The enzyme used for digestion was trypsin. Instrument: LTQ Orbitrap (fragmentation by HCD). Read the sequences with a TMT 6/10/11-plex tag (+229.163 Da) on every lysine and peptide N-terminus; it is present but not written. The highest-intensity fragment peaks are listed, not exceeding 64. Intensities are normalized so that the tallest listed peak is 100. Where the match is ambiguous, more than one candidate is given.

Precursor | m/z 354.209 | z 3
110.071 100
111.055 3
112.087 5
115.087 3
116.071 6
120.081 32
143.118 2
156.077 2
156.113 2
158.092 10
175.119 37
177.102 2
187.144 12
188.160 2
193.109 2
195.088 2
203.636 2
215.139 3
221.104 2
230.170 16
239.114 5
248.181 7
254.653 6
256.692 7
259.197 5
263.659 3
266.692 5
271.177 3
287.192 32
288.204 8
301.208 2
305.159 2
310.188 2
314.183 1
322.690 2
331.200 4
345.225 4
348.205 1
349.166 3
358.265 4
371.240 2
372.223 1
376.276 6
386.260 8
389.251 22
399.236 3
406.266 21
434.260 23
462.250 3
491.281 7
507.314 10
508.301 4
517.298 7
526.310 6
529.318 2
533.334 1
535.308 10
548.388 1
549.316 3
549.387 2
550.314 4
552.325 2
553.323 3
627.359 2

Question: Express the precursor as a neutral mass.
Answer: The neutral mass is 1059.605 Da, from (m/z − 1.00728) × 3.

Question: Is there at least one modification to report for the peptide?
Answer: No, none to report.

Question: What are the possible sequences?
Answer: GFTHTLR
Probability: 0.99
Lower-ranked matches: -

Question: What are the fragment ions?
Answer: immonium H at 110.07, immonium R-NH3 at 112.09, immonium F at 120.08, y1-NH3+ at 158.09, y1+ at 175.12, internal TL-CO at 187.14, internal TL at 215.14, internal TH-H2O at 221.10, tag ion at 230.17, internal TH at 239.11, y4-H2O++ at 254.65, a1+ at 259.20, y4++ at 263.66, y2-NH3+ at 271.18, b1+ at 287.19, y2+ at 288.20, y5++ at 314.18, prec-H2O+++ at 348.21, y3-H2O+ at 371.24, y3-NH3+ at 372.22, y3+ at 389.25, a2+ at 406.27, b2+ at 434.26, a3+ at 507.31, y4-H2O+ at 508.30, b3-H2O+ at 517.30, y4+ at 526.31, b3+ at 535.31, y5+ at 627.36

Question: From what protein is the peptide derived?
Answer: WD repeat-containing protein 91 (WDR91, A4D1P6), residues 20 to 26.